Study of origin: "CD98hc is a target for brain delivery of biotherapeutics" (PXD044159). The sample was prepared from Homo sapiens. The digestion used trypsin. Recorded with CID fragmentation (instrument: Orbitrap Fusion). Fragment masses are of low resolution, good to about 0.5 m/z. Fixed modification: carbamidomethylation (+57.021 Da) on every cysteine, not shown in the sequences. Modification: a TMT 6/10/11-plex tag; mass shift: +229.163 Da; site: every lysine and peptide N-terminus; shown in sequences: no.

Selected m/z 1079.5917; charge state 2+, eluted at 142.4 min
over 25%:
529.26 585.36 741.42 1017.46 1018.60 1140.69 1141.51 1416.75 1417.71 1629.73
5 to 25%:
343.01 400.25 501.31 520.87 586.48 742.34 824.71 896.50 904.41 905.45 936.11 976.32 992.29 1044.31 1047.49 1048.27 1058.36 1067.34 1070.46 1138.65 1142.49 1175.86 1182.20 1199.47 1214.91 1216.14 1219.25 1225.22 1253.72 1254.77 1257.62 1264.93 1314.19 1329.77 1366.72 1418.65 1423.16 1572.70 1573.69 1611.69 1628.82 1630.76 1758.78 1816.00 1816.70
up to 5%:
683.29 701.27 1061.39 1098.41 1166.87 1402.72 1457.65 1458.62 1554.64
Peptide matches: {"LGEPDYIPSQQDILLAR via the M+1 peak": "favoured, 75%", "LGEPDYIPSQQ[+0.9840]DILLAR": "outside chance, 10%"}
Marked peaks (best match): y10 at 1140.69, b3 at 529.26, b5 at 741.42, b7 at 1017.46, y12 at 1416.75, y5 at 585.36, b7 iso1 at 1018.60, y14 at 1628.82, b5 iso1 at 742.34, y11 at 1253.72, b6 at 904.41, y5 iso1 at 586.48, b6 iso1 at 905.45, b2 at 400.25, b12 at 1572.70, a3 at 501.31, y11 iso1 at 1254.77, b10 at 1329.77, b12-H2O at 1554.64, b11 at 1457.65, y6-NH3 at 683.29, b11 iso1 at 1458.62